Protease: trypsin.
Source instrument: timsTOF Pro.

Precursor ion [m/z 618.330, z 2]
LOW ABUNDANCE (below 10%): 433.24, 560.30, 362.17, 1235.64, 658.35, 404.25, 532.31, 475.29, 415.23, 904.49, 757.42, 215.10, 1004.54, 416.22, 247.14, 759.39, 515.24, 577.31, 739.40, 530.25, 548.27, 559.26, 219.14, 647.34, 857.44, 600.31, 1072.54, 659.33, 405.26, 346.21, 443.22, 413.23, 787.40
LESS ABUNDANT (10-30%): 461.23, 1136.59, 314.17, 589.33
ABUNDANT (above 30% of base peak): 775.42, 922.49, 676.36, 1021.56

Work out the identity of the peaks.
[(215.10, "b2"), (247.14, "int VF"), (314.17, "b3"), (346.21, "int VFV"), (362.17, "int DVF"), (404.25, "y4"), (433.24, "a4"), (443.22, "b4-H2O"), (461.23, "b4"), (475.29, "y5"), (532.31, "a5"), (560.30, "b5"), (589.33, "y6"), (647.34, "b6"), (658.35, "y7-H2O"), (659.33, "y7-NH3"), (676.36, "y7"), (757.42, "y8-H2O"), (775.42, "y8"), (904.49, "y9-H2O"), (922.49, "y9"), (1004.54, "y10-NH3"), (1021.56, "y10"), (1136.59, "y11")]

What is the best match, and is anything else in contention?
VDVFVSNAGSLK
Certainty: confident

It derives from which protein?
NAD(P)-binding protein (PDIGIT_LOCUS2719, A0A9W4XR56), residues 123 to 134.